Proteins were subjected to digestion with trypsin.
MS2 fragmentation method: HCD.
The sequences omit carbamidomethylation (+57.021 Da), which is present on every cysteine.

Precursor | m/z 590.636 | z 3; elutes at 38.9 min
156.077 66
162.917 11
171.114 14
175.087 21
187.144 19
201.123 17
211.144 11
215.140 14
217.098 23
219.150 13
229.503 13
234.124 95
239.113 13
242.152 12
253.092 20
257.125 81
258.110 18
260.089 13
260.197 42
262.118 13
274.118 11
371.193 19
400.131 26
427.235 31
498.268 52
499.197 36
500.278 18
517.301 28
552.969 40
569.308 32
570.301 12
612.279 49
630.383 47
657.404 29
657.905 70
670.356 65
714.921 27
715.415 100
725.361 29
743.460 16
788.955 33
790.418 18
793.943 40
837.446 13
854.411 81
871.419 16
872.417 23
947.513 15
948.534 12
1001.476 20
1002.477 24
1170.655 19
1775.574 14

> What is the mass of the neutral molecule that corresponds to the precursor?
1768.886 Da, where the mass equals 3 times (m/z − 1.00728).

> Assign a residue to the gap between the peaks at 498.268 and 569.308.
The step is 71.040; alanine (A) has residue mass 71.037 and matches it.

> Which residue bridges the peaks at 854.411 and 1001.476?
Peak-to-peak difference 147.065; matches phenylalanine (F), residue mass 147.068.

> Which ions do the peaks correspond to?
| m/z | ion |
|---|---|
| 156.077 | y1 |
| 257.125 | y2 |
| 427.235 | y4 |
| 498.268 | y5 |
| 569.308 | y6 |
| 670.356 | y7 |
| 253.092 | b2 |
| 400.131 | b3 |
| 499.197 | b4 |
| 612.279 | b5 |
| 725.361 | b6 |
| 854.411 | b7 |
| 1001.476 | b8 |
| 239.113 | y2-18 |
| 242.152 | int AGI |
| 1002.477 | b8 iso1 |

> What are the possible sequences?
{"DHM[Oxidation]VLLEFVTAAGITH": "99%"}

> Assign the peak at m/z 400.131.
The ion b3 gives the peak at m/z 400.131; it corresponds to the first 3 residues (DHM), charge 1+.

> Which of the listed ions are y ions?
y1, y2, y4, y5, y6 and y7.

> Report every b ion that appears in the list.
b2, b3, b4, b5, b6, b7 and b8.